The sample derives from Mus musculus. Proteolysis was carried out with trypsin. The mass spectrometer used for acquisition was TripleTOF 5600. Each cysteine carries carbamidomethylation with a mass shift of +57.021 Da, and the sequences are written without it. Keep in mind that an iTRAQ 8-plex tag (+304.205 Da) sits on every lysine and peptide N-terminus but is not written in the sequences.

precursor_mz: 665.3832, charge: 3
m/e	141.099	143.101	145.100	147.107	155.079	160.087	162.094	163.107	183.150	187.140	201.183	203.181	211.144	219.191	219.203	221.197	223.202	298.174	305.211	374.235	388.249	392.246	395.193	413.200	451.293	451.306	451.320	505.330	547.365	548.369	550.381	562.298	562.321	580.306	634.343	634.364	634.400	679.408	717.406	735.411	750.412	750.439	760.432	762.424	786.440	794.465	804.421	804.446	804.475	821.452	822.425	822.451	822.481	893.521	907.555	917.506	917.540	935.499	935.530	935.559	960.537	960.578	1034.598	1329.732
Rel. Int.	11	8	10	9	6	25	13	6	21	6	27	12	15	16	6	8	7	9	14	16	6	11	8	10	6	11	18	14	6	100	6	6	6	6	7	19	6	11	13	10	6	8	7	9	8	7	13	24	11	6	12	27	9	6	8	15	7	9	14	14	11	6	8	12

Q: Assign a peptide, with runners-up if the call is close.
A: SLETSLVPLSDPK
Confidence: 90%

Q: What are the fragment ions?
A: 298.174 -> internal PLS | 305.211 -> tag ion | 392.246 -> b(1) | 413.200 -> internal PLSD | 451.320 -> y(1) | 505.330 -> b(2) | 548.369 -> y(2) | 634.364 -> b(3) | 717.406 -> b(4)-H2O | 735.411 -> b(4) | 750.439 -> y(4) | 804.446 -> b(5)-H2O | 822.451 -> b(5) | 917.540 -> b(6)-H2O | 935.530 -> b(6) | 960.578 -> y(6) | 1034.598 -> b(7)

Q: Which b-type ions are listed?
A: b1, b2, b3, b4, b5, b6 and b7.

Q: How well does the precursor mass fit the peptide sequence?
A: The theoretical value, m/z 665.3925, yields a relative error of -14.0 ppm.

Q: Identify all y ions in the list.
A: y1, y2, y4 and y6.